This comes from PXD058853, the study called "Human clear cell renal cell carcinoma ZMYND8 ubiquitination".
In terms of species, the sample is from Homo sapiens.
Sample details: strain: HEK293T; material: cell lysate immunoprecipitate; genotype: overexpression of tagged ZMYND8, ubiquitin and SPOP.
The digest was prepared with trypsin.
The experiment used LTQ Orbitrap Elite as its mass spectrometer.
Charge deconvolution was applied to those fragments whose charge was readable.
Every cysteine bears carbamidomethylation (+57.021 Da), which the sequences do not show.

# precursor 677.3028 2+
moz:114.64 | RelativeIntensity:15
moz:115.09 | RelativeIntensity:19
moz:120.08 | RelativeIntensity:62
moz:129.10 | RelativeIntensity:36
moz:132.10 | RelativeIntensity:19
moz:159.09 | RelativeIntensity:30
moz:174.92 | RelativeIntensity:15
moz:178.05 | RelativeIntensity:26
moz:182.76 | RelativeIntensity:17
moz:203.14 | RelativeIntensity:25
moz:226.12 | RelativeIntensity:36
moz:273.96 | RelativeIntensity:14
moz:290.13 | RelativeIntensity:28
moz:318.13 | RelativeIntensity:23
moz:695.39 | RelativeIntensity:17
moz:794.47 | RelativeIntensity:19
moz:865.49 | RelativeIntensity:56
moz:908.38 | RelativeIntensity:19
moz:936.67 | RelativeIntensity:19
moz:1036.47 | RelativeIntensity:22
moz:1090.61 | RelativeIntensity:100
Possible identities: {"MWKPGDECFAL": "more likely than not, 75%"}
Annotated peaks: y1 +L 132.10, y2 +A 203.14, y8 908.38, y9 +K 1036.47, b2 +MW 318.13, a2 290.13, imm. F 120.08, imm. W 159.09